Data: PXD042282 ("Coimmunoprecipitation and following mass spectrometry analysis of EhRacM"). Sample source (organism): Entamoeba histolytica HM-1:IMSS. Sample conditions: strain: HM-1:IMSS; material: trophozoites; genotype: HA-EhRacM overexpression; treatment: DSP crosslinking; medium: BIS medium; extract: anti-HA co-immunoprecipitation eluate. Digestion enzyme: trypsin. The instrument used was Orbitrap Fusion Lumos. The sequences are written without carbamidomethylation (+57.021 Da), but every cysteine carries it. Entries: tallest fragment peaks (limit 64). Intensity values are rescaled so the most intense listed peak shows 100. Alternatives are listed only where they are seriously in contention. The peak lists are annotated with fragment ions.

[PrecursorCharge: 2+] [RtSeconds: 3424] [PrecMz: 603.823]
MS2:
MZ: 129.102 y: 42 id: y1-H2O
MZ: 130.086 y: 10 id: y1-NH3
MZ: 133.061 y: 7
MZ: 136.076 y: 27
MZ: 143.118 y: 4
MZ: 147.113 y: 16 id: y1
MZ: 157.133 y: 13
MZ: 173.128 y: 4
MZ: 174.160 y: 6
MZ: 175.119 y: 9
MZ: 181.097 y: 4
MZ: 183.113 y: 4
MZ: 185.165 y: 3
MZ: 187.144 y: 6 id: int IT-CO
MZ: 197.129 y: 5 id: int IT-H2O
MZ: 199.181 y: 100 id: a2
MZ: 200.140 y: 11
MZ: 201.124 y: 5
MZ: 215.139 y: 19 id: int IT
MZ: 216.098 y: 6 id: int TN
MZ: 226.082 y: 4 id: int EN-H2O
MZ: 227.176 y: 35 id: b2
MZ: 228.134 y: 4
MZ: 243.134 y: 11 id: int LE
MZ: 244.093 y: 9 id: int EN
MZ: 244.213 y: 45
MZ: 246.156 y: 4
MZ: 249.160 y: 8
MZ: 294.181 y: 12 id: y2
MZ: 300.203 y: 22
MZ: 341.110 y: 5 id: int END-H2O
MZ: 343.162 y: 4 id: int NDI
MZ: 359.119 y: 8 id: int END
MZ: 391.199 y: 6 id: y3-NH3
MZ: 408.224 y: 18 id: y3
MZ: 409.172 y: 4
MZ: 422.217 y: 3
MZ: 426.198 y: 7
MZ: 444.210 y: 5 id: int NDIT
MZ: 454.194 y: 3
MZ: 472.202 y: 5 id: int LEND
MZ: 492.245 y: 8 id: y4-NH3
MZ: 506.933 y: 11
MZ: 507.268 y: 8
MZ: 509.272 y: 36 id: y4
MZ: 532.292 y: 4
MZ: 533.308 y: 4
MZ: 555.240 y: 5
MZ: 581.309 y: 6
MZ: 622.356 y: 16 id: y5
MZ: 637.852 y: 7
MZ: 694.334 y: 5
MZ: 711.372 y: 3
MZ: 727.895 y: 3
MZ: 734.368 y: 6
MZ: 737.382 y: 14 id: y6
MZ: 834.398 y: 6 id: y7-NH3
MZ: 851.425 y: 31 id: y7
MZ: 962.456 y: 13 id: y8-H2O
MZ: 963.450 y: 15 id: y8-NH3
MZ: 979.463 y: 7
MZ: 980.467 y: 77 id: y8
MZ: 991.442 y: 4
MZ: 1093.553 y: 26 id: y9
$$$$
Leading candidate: ILENDITNFK
Estimated confidence: secure, 99%
Modifications: none
Formula: C54H87N13O18
Monoisotopic mass: 1205.6292 Da
Bonds covered: 9 of 9
Taxon: Entamoeba histolytica
Residues whose order the peaks leave open: none